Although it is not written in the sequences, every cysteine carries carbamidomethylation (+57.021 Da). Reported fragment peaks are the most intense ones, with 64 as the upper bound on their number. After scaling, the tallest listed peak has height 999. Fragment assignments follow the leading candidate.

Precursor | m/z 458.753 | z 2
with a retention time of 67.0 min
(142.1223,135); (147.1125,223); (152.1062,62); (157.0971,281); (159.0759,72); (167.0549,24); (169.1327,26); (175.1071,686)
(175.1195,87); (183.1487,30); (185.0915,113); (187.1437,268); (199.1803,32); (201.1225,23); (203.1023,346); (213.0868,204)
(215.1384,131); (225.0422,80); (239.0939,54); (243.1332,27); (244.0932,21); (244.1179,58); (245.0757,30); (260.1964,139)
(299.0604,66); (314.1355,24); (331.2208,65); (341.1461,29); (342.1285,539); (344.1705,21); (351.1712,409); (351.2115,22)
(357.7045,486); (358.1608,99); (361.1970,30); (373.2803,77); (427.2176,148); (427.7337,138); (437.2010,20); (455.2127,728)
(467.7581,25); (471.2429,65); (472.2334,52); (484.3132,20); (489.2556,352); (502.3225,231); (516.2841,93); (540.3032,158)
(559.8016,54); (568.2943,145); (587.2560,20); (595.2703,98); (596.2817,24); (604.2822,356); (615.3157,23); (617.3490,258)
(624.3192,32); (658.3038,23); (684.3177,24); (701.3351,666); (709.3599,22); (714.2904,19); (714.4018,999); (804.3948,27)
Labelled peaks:
  147.11 y1
  260.20 y2
  373.28 y3
  502.32 y4
  617.35 y5
  714.40 y6
  357.70 y6(2+)
  203.10 b2
  484.31 y4-H2O
  185.09 b2-H2O
  175.11 a2
  314.14 int. TPD
  342.13 int. PDE
  358.16 int. DEL
  455.21 int. PDEL
  471.24 int. DELI
  568.29 int. PDELI
Candidates:
#1 TTPDELIK, probability 0.99
Formula: C40H69N9O15
Share of listed intensity explained: 53%
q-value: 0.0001
Protein: RNA methyltransferase (B9G79_13155, A0A1Z3NAH0)
Residues: 153-160
Taxon: Bdellovibrio bacteriovorus
Observed mass: 915.491 Da

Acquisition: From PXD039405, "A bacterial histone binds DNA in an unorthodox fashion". Experimental condition: organism: Bdellovibrio bacteriovorus; material: cells; extract: whole cell extract; method: Q Exactive, HCD, 120 min gradient. Proteolytic enzyme: trypsin. Fragmented by HCD.